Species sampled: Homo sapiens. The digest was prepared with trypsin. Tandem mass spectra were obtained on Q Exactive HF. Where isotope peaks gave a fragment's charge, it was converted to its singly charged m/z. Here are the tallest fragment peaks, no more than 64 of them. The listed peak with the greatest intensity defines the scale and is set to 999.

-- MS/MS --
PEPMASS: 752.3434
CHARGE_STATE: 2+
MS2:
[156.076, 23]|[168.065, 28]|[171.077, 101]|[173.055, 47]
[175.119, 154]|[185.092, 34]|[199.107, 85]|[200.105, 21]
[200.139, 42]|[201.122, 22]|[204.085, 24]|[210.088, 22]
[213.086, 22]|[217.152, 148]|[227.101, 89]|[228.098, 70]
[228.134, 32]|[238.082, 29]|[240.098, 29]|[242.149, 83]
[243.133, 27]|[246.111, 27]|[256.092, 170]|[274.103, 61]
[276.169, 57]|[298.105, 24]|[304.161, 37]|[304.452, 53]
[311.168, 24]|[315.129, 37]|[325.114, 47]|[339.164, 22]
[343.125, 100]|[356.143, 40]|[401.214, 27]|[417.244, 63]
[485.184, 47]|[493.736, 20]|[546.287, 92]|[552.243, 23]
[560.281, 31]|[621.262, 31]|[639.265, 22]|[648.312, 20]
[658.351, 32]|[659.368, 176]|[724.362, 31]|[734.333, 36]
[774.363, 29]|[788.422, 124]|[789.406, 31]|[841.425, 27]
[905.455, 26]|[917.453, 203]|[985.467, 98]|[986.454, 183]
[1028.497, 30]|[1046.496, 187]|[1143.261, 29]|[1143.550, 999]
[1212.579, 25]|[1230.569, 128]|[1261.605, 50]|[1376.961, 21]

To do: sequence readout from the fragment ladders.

With m/z 752.3434 and charge 2+, the precursor has a neutral mass of 1502.672 Da.

y ions, from the C-terminus, starting at water plus a proton (19.018):
y1 175.119: +156.101 = R
y2 304.161: +129.042 = E
y3 417.244: +113.083 = L/I
y4 546.287: +129.043 = E
y5 659.368: +113.081 = L/I
y7 917.453: +258.085 = possibly E + E
y8 1046.496: +129.043 = E
y9 1143.550: +97.054 = P
From the last y ion up to MH+: 360.13 = a gap, not read here

b ladder (N-terminus first), start = proton (1.007):
b2 173.055: +172.048 = a gap consistent with D + G
b3 274.103: +101.048 = T

From b 274.103, y 1143.550 and the neutral mass: 87.03 = S

Combined: (172.048 Da)TSPE(258.085 Da)LELER. These steps give only the mass of each gap. Read L as L or I.

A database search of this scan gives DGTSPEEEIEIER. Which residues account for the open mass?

172.048 Da is DG, whose residues add up to 172.048.
258.085 Da is EE, whose residues add up to 258.085.
Total: 1502.674 Da calculated, 1502.672 Da from the precursor.

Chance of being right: 99%
Ion assignments: 175.12 = y(1), 304.16 = y(2), 417.24 = y(3), 546.29 = y(4), 659.37 = y(5), 917.45 = y(7), 1046.50 = y(8), 1143.55 = y(9), 173.06 = b(2), 274.10 = b(3), 1212.58 = y(10)-H2O, 256.09 = b(3)-H2O, 343.13 = b(4)-H2O, 246.11 = a(3), 185.09 = internal-SP, 199.11 = internal-PE-CO, 227.10 = internal-PE, 243.13 = internal-EI, 356.14 = internal-PEE, 485.18 = internal-PEEE